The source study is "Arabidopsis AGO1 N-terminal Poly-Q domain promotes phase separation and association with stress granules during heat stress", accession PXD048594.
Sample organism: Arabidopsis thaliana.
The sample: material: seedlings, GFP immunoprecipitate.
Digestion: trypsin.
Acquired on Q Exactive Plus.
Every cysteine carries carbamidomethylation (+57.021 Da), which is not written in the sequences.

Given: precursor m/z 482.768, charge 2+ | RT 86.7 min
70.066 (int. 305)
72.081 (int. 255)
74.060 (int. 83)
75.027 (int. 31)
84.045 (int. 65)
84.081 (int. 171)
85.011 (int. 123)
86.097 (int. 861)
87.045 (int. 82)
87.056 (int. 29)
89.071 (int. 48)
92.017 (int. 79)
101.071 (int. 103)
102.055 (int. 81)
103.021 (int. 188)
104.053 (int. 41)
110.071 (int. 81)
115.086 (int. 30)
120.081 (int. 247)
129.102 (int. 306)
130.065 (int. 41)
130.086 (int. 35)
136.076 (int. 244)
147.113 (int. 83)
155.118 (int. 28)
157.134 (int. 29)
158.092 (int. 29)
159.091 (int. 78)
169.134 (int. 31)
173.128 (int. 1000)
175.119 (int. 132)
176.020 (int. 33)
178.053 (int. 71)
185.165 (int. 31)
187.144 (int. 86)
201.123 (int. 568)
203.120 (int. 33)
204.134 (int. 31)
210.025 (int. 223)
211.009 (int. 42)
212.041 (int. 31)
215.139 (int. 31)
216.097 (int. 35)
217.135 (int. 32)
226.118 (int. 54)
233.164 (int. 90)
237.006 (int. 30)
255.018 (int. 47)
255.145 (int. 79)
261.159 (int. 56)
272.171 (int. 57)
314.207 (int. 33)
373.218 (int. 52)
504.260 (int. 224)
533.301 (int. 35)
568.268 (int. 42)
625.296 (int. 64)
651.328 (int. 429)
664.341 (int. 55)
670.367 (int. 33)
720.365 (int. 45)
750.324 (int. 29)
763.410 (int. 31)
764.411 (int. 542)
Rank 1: TVIFMTPR
Reliability: confident, 99%
PTMs: none | Chemical formula: C44H73N11O11S | Monoisotopic mass: 963.5212 Da | Bonds covered: 6 of 7 | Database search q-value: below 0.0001 | Observed mass: 963.521 Da | Order taken from the database: T1-V2
Ion assignments:
70.066 (int. 305) <imm(P)>
72.081 (int. 255) <imm(V)>
74.060 (int. 83) <a1>
75.027 (int. 31) <unknown>
84.045 (int. 65) <unknown>
84.081 (int. 171) <unknown>
85.011 (int. 123) <unknown>
86.097 (int. 861) <imm(L/I)>
87.045 (int. 82) <unknown>
87.056 (int. 29) <unknown>
89.071 (int. 48) <unknown>
92.017 (int. 79) <unknown>
101.071 (int. 103) <unknown>
102.055 (int. 81) <unknown>
103.021 (int. 188) <unknown>
104.053 (int. 41) <imm(M)>
110.071 (int. 81) <unknown>
115.086 (int. 30) <unknown>
120.081 (int. 247) <imm(F)>
129.102 (int. 306) <unknown>
130.065 (int. 41) <unknown>
130.086 (int. 35) <unknown>
136.076 (int. 244) <unknown>
147.113 (int. 83) <unknown>
155.118 (int. 28) <unknown>
157.134 (int. 29) <unknown>
158.092 (int. 29) <y1-17>
159.091 (int. 78) <unknown>
169.134 (int. 31) <unknown>
173.128 (int. 1000) <a2>
175.119 (int. 132) <y1>
176.020 (int. 33) <unknown>
178.053 (int. 71) <unknown>
185.165 (int. 31) <unknown>
187.144 (int. 86) <unknown>
201.123 (int. 568) <b2>
203.120 (int. 33) <unknown>
204.134 (int. 31) <unknown>
210.025 (int. 223) <unknown>
211.009 (int. 42) <unknown>
212.041 (int. 31) <unknown>
215.139 (int. 31) <unknown>
216.097 (int. 35) <unknown>
217.135 (int. 32) <unknown>
226.118 (int. 54) <unknown>
233.164 (int. 90) <internal IF-28>
237.006 (int. 30) <unknown>
255.018 (int. 47) <unknown>
255.145 (int. 79) <y2-17>
261.159 (int. 56) <internal IF>
272.171 (int. 57) <y2>
314.207 (int. 33) <b3>
373.218 (int. 52) <y3>
504.260 (int. 224) <y4>
533.301 (int. 35) <unknown>
568.268 (int. 42) <unknown>
625.296 (int. 64) <unknown>
651.328 (int. 429) <y5>
664.341 (int. 55) <unknown>
670.367 (int. 33) <unknown>
720.365 (int. 45) <unknown>
750.324 (int. 29) <unknown>
763.410 (int. 31) <unknown>
764.411 (int. 542) <y6>